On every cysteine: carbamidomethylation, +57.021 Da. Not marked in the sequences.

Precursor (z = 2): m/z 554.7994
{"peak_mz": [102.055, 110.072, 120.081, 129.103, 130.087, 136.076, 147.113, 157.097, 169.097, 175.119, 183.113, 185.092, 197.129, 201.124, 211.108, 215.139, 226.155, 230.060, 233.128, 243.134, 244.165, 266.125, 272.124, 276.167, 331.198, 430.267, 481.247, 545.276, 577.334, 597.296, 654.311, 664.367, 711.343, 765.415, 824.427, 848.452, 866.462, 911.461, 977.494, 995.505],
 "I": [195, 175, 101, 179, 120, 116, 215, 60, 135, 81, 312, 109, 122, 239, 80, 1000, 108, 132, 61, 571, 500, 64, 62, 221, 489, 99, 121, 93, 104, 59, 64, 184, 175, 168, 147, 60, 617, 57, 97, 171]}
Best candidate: IETTSFVSPK
Confidence: very strong, 99%
Modified residues: none | Monoisotopic mass: 1107.5812 Da | Precursor mass error: +2.8 ppm | Backbone bonds with an ion: 9 of 9 | Protein: Hydroxymethylglutaryl-CoA lyase, mitochondrial (HMGCL, P35914) | Taxon: Homo sapiens | Neutral mass: 1107.584 Da
Explained peaks: 102.055: imm. E | 120.081: imm. F | 129.103: y1-H2O+ | 130.087: y1-NH3+ | 147.113: y1+ | 157.097: int SP-CO | 185.092: int SP | 215.139: a2+ | 226.155: y2-H2O+ | 243.134: b2+ | 244.165: y2+ | 331.198: y3+ | 430.267: y4+ | 577.334: y5+ | 664.367: y6+ | 765.415: y7+ | 848.452: y8-H2O+ | 866.462: y8+ | 977.494: y9-H2O+ | 995.505: y9+

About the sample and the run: The sample analysed here came from Homo sapiens. The sample: method: Q Exactive, LC-MS/MS. Method used for fragmentation: HCD.